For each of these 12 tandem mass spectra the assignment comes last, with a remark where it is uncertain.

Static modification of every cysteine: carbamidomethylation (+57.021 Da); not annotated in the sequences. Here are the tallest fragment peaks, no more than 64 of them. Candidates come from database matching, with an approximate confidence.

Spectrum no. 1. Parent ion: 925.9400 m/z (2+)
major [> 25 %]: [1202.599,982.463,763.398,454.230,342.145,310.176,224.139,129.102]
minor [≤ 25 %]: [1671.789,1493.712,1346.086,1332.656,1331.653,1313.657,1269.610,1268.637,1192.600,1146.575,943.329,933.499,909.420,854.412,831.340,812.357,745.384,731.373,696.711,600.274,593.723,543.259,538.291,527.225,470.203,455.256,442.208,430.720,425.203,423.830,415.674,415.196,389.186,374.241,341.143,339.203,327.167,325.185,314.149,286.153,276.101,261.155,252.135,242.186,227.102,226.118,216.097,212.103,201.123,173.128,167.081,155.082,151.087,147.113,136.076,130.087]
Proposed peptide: [+42.0106]-M[+15.9949]APYQGPDAVPGALDYK (prob. 0.90)
Mods: acetylation on the N-terminus and oxidation on M1 | Elemental formula: C83H123N19O27S | Error: +5.3 ppm | Share of listed intensity explained: 43% | Species: Homo sapiens
Explained peaks: 129.102 = y1-H2O, 130.087 = y1-NH3, 136.076 = imm. Y, 147.113 = y1, 226.118 = internal PGA, 310.176 = y2, 325.185 = internal AVPG, 339.203 = internal PGAL, 341.143 = internal GPDA, 425.203 = y3, 454.230 = internal PGALD, 538.291 = y4, 543.259 = internal PYQGP, 745.384 = y7-H2O, 763.398 = y7, 933.499 = y9, 1202.599 = y12, 1313.657 = y13-NH3, 1493.712 = y14

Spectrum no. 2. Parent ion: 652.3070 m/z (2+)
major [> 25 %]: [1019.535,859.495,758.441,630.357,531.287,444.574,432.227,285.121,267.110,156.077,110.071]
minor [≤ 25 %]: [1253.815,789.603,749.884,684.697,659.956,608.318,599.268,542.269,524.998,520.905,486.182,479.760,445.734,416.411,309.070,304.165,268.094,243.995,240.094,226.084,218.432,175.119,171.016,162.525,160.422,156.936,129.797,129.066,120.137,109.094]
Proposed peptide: [+42.0106]-NQCTQVVQER (prob. 0.99)
Mods: acetylation on the N-terminus | Elemental formula: C51H86N18O20S | Error: +0.6 ppm | Share of listed intensity explained: 32% | Species: Homo sapiens
Explained peaks: 129.066 = a1, 175.119 = y1, 267.110 = b2-H2O, 268.094 = b2-NH3, 285.121 = b2, 304.165 = y2, 432.227 = y3, 531.287 = y4, 630.357 = y5

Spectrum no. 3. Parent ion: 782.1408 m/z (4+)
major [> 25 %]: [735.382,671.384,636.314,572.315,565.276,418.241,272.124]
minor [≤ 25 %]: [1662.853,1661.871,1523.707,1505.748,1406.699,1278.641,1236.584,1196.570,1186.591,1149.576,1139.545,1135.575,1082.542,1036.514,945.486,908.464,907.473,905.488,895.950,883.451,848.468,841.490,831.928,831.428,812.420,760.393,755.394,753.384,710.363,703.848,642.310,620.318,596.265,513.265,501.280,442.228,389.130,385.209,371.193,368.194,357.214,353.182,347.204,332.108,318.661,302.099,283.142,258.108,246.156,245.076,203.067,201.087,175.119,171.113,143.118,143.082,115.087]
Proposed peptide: AAELGAELGAQAISHLEEVSDEGIVAM[+15.9949]ATAR (prob. 0.99)
Mods: oxidation on M27 | Elemental formula: C131H217N37O49S | Error: -0.2 ppm | Share of listed intensity explained: 87% | Species: Homo sapiens
Explained peaks: 115.087 = a2, 143.082 = b2, 143.118 = internal LG-CO, 171.113 = internal LG, 175.119 = y1, 201.087 = internal AE, 203.067 = internal SD, 245.076 = internal DE, 246.156 = y2, 258.108 = internal GAE, 272.124 = b3, 283.142 = y5^2, 302.099 = internal DEG, 318.661 = y6^2, 332.108 = internal SDE, 347.204 = y3, 357.214 = a4, 368.194 = y7^2, 371.193 = internal AELG, 385.209 = b4, 389.130 = internal SDEG, 418.241 = y4, 442.228 = b5, 501.280 = y5-CH4SO, 513.265 = b6, 565.276 = y5, 572.315 = y6-CH4SO, 636.314 = y6, 642.310 = b7, 671.384 = y7-CH4SO, 710.363 = b15^2, 735.382 = y7, 755.394 = b8, 812.420 = b9, 831.428 = b17^2, 831.928 = b17^2 M+1, 841.490 = y9-CH4SO, 848.468 = y8, 883.451 = b10, 895.950 = b18^2, 905.488 = y9, 945.486 = b19^2, 1082.542 = b12, 1139.545 = b23^2, 1236.584 = y12

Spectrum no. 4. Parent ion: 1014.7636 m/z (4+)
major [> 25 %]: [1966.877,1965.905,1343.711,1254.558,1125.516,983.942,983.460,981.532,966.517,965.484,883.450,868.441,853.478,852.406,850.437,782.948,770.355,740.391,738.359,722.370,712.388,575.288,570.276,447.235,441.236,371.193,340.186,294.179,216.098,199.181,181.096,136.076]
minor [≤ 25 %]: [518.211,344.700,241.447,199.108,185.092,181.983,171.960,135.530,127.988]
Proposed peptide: IIPTLEEGLQLPSPTATSQLPLESDAVECLNYQHYK as its M+1 isotope (prob. 0.85)
Mods: only the fixed ones | Elemental formula: C180H284N44O60S | Share of listed intensity explained: 44% | Species: Homo sapiens
Explained peaks: 136.076 = imm. Y, 199.181 = a2, 340.186 = internal PLE, 371.193 = internal PTAT, 441.236 = internal PTLE, 447.235 = y3, 570.276 = internal PTLEE, 575.288 = y4, 738.359 = y5, 770.355 = y12^2, 852.406 = y6, 853.478 = b8, 965.484 = y7, 983.460 = y16^2, 1125.516 = y8, 1254.558 = y9, 1965.905 = y16

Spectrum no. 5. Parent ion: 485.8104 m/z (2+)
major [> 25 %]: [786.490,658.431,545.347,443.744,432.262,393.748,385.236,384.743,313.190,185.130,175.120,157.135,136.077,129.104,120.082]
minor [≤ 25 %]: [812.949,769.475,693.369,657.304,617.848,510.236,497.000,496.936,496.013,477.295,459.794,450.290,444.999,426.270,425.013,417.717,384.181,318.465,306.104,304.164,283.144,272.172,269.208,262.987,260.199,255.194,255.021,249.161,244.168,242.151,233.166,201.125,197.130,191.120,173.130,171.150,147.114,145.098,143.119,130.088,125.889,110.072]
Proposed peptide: ALQLLKER (prob. 0.99)
Mods: none | Elemental formula: C43H79N13O12 | Error: +9.4 ppm | Share of listed intensity explained: 59% | Species: Homo sapiens
Explained peaks: 157.135 = a2, 175.120 = y1, 185.130 = b2, 242.151 = internal LQ, 304.164 = y2, 313.190 = b3, 384.743 = y6-H2O^2, 385.236 = y6-NH3^2, 393.748 = y6^2, 426.270 = b4, 432.262 = y3, 450.290 = y7^2, 477.295 = parent-NH3^2, 545.347 = y4, 658.431 = y5, 786.490 = y6

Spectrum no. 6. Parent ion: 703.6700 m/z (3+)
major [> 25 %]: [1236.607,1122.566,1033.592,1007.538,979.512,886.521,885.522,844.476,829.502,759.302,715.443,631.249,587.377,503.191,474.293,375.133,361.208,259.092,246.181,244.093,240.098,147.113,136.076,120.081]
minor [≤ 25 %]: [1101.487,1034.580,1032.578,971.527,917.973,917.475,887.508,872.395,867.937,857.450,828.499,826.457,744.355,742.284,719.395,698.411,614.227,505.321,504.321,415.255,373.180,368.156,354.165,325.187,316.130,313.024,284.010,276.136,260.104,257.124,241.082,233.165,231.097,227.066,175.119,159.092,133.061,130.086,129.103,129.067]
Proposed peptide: DQMQQQLNDYEQLLDVK as its M+1 isotope (prob. 0.85)
Mods: none | Elemental formula: C89H142N24O33S | Share of listed intensity explained: 54% | Species: Homo sapiens
Explained peaks: 129.103 = y1-H2O, 130.086 = y1-NH3, 136.076 = imm. Y, 147.113 = y1, 227.066 = b2-NH3, 244.093 = b2, 246.181 = y2, 257.124 = internal QQ, 260.104 = internal QM, 361.208 = y3, 375.133 = b3, 474.293 = y4, 503.191 = b4, 587.377 = y5, 614.227 = b5-NH3, 631.249 = b5, 698.411 = y6-NH3, 715.443 = y6, 742.284 = b6-NH3, 759.302 = b6, 826.457 = y7-H2O, 844.476 = y7, 872.395 = b7, 1007.538 = y8, 1122.566 = y9, 1236.607 = y10

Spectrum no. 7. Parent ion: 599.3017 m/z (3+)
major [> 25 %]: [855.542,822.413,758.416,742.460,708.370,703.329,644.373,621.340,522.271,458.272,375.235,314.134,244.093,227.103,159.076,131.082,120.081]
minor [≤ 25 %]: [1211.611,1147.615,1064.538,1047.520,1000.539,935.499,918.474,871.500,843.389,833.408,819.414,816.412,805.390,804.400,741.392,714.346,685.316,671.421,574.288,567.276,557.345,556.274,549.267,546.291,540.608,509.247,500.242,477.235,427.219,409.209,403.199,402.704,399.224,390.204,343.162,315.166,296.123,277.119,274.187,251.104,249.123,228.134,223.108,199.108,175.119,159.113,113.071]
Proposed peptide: GTPESLFELNSVM[+15.9949]TVR (prob. 0.99)
Mods: oxidation on M13 | Elemental formula: C77H126N20O27S | Error: +0.6 ppm | Share of listed intensity explained: 77% | Species: Homo sapiens
Explained peaks: 120.081 = imm. F, 131.082 = a2, 159.076 = b2, 175.119 = y1, 199.108 = internal TP, 227.103 = internal PE, 228.134 = a3, 249.123 = internal FE-CO, 274.187 = y2, 277.119 = internal FE, 296.123 = internal PES-H2O, 314.134 = internal PES, 315.166 = internal LNS, 375.235 = y3, 390.204 = internal LFE, 402.704 = y7-H2O^2, 403.199 = y7-NH3^2, 427.219 = internal PESL, 458.272 = y4-CH4SO, 477.235 = internal ESLF, 522.271 = y4, 557.345 = y5-CH4SO, 567.276 = b6-H2O, 574.288 = internal PESLF, 621.340 = y5, 644.373 = y6-CH4SO, 703.329 = internal PESLFE, 708.370 = y6, 714.346 = b7-H2O, 758.416 = y7-CH4SO, 804.400 = y7-H2O, 805.390 = y7-NH3, 819.414 = y14^2, 822.413 = y7, 843.389 = b8-H2O, 871.500 = y8-CH4SO, 918.474 = y8-NH3, 935.499 = y8, 1000.539 = y9-CH4SO, 1047.520 = y9-NH3, 1064.538 = y9, 1147.615 = y10-CH4SO, 1211.611 = y10

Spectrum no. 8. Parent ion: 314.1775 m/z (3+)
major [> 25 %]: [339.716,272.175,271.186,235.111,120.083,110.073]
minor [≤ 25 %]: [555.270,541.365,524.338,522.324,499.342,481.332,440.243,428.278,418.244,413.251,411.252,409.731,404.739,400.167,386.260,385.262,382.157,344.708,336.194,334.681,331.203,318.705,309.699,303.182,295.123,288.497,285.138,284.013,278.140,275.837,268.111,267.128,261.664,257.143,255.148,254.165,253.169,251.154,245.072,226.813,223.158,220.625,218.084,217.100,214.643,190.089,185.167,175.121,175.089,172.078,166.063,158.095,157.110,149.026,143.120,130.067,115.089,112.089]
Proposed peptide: N[+0.9840]FHLRPR (prob. 0.99)
Mods: deamidation on N1 | Elemental formula: C42H65N15O10 | Error: +7.2 ppm | Share of listed intensity explained: 73% | Species: Homo sapiens
Explained peaks: 110.073 = imm. H, 112.089 = imm. R-NH3, 120.083 = imm. F, 157.110 = y1-H2O, 158.095 = y1-NH3, 175.121 = y1, 214.643 = y3^2, 223.158 = internal HL-CO, 226.813 = y5^3, 235.111 = a2, 251.154 = internal HL, 254.165 = y2-H2O, 255.148 = y2-NH3, 257.143 = internal FH-CO, 271.186 = y4^2, 272.175 = y2, 275.837 = y6^3, 285.138 = internal FH, 331.203 = y5-NH3^2, 339.716 = y5^2, 382.157 = b3-H2O, 400.167 = b3, 404.739 = y6-NH3^2, 411.252 = y3-NH3, 413.251 = y6^2, 428.278 = y3, 524.338 = y4-NH3, 541.365 = y4

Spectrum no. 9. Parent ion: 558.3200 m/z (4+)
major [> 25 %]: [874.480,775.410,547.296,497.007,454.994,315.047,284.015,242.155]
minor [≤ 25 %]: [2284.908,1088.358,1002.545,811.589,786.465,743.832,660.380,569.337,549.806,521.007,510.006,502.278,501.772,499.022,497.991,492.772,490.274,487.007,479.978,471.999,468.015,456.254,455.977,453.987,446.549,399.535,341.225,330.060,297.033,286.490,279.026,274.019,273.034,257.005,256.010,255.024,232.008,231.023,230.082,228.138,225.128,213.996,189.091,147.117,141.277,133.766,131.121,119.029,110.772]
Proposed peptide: [+42.0106]-VVEKKTKPYIQVDIGGGQTK (prob. 0.60)
Explained peaks: 501.772 = y10^2, 502.278 = y10^2 M+1, 549.806 = b9-NH3^2, 660.380 = y7, 775.410 = y8, 874.480 = y9

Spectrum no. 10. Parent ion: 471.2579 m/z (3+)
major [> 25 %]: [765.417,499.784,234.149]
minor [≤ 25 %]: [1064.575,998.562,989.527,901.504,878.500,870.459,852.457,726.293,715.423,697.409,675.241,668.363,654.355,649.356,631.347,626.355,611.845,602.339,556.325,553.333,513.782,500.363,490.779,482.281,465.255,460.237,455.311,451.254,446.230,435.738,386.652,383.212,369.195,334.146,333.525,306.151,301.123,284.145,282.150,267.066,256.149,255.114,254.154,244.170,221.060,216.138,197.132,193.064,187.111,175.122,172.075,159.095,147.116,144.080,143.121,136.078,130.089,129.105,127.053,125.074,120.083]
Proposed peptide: [+43.0058]-SGLLPWLRPDSK (prob. 0.99)
Mods: carbamylation on the N-terminus | Elemental formula: C64H102N18O18 | Error: -7.1 ppm | Share of listed intensity explained: 67% | Species: Homo sapiens
Explained peaks: 129.105 = y1-H2O, 130.089 = y1-NH3, 147.116 = y1, 159.095 = imm. W, 216.138 = y2-H2O, 234.149 = y2, 256.149 = internal PW-CO, 284.145 = internal PW, 369.195 = internal RPD, 446.230 = y4, 451.254 = y7^2, 482.281 = internal LRPD, 490.779 = y8-H2O^2, 499.784 = y8^2, 553.333 = internal PWLR, 556.325 = y9^2, 602.339 = y5, 697.409 = y6-H2O, 715.423 = y6, 765.417 = internal PWLRPD, 901.504 = y7, 998.562 = y8

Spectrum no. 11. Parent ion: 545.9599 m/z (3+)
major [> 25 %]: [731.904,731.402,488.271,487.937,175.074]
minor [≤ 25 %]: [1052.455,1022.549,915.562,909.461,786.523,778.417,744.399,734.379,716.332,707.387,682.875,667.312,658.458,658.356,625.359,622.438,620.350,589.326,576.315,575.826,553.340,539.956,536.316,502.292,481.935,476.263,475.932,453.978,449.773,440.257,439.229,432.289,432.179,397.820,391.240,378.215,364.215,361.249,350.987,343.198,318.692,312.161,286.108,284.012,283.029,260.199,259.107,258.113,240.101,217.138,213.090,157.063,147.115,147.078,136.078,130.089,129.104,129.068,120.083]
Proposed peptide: [+43.0058]-LLDTKLMASTQPFK (prob. 0.90)
Mods: carbamylation on the N-terminus | Elemental formula: C73H122N18O22S | Error: -7.5 ppm | Share of listed intensity explained: 28% | Species: Homo sapiens
Explained peaks: 120.083 = imm. F, 129.104 = a1, 130.089 = y1-NH3, 147.115 = y1, 391.240 = y3, 575.826 = y10^2, 620.350 = y5, 707.387 = y6, 731.402 = y13-H2O^2, 731.904 = y13-H2O^2 M+1, 778.417 = y7, 909.461 = y8, 1022.549 = y9

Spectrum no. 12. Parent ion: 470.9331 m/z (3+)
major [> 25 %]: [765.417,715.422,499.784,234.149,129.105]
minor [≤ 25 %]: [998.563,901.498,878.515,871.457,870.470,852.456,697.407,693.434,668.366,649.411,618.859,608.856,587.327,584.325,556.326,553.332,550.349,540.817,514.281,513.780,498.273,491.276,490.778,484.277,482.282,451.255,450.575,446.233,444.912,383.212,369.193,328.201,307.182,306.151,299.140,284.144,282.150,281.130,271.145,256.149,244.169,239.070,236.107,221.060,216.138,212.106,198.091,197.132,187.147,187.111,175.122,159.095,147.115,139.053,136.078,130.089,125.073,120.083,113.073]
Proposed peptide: [+42.0106]-SGLLPWLRPDSK (prob. 0.99)
Mods: acetylation on the N-terminus | Elemental formula: C65H103N17O18 | Error: +7.6 ppm | Share of listed intensity explained: 68% | Species: Homo sapiens
Explained peaks: 129.105 = y1-H2O, 130.089 = y1-NH3, 147.115 = y1, 159.095 = imm. W, 216.138 = y2-H2O, 234.149 = y2, 256.149 = internal PW-CO, 282.150 = b3-H2O, 284.144 = internal PW, 369.193 = internal RPD, 446.233 = y4, 451.255 = y7^2, 482.282 = internal LRPD, 490.778 = y8-H2O^2, 491.276 = y8-H2O^2 M+1, 499.784 = y8^2, 553.332 = internal PWLR, 556.326 = y9^2, 584.325 = y5-H2O, 697.407 = y6-H2O, 715.422 = y6, 765.417 = internal PWLRPD, 901.498 = y7, 998.563 = y8

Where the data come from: Source organism: Homo sapiens. Protease for the digest: trypsin. Which fragmentation method? HCD.